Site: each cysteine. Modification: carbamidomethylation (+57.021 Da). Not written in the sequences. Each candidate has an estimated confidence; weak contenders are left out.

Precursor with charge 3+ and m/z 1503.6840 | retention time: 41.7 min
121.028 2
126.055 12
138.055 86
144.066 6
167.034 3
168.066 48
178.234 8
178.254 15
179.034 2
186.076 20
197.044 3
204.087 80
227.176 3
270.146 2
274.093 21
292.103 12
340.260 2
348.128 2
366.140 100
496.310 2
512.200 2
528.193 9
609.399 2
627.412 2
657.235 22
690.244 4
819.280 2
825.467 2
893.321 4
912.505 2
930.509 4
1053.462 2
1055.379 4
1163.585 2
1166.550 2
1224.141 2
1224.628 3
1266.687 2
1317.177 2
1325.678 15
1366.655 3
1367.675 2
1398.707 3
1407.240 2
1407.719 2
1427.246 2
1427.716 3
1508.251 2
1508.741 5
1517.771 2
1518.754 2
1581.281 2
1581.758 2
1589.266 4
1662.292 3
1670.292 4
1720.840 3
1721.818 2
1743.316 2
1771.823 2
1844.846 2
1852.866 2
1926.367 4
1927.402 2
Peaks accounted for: ox HexNAc fragment = 138.055, ox HexNAc fragment = 144.066, ox HexNAc-2H2O = 168.066, ox HexNAc-H2O = 186.076, ox HexNAc = 204.087, b2 = 227.176, ox NeuAc-H2O = 274.093, ox NeuAc = 292.103, b3 = 340.260, ox HexHexNAc = 366.140, b5-H2O = 496.310, ox HexHexNAcFuc = 512.200, ox Hex2HexNAc = 528.193, b6-H2O = 609.399, b6 = 627.412, ox HexHexNAcNeuAc = 657.235, b8-H2O = 825.467, b9-H2O = 912.505, b9 = 930.509, y11 = 1163.585, Y0++ = 1224.141, b13-H2O = 1266.687, Y1++ = 1325.678, Y1+Fuc++ = 1398.707, Y2++ = 1427.246, Y3++ = 1508.251, Y3++ 13C = 1508.741, y15 = 1517.771, Y4++ = 1589.266, Y5++ = 1670.292
Candidate sequences: {"LLISSLSESPASVSILSQADN(+2059.73)TSK with an M+2 precursor": 0.90}
PTMs: an N-glycan of composition HexNAc4Hex5Fuc1NeuAc1 on N21 | Elemental formula: C183H308N32O97 | Bond coverage: 5 of 23 | Protein match: IgGFc-binding protein (FCGBP, Q9Y6R7) | Protein positions: 55-78 | Precursor neutral mass: 4508.030 Da (M+2 peak) | Order not fixed by the main ion series: S4-L6, S7-S9, P10-V13, S14-K24

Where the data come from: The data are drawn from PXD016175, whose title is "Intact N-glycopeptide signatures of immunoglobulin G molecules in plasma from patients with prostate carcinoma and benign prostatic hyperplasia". The sample was sourced from Homo sapiens. The sample: material: blood plasma, purified IgG; clinical group: prostate carcinoma; extract: HILIC N-glycopeptide enrichment. Peptides were produced with trypsin as the protease. Fragmentation: HCD; instrument: Orbitrap Fusion Lumos.